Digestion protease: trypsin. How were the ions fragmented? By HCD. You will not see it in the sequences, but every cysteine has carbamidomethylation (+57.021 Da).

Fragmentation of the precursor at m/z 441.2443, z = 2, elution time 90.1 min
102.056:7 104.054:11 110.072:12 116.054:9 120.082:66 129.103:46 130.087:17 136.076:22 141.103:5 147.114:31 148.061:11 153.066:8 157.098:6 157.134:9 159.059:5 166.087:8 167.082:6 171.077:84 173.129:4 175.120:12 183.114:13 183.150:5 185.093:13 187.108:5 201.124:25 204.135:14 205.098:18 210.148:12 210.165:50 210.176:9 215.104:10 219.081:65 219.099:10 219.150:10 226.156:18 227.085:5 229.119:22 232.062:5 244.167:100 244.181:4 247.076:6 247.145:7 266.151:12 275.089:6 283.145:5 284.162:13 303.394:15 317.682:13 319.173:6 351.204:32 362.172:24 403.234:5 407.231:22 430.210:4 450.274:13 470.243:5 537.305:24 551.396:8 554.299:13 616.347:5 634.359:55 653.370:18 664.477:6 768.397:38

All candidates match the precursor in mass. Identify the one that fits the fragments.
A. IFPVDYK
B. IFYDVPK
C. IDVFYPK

C. Matched b and y ions by option: 2 for A, 3 for B and 7 for C.

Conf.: 99%
Labelled peaks: 120.082 immonium F, 129.103 y1-H2O, 130.087 y1-NH3, 136.076 immonium Y, 147.114 y1, 201.124 a2, 226.156 y2-H2O, 229.119 b2, 244.167 y2, 362.172 int. DVF, 407.231 y3, 554.299 y4, 653.370 y5, 768.397 y6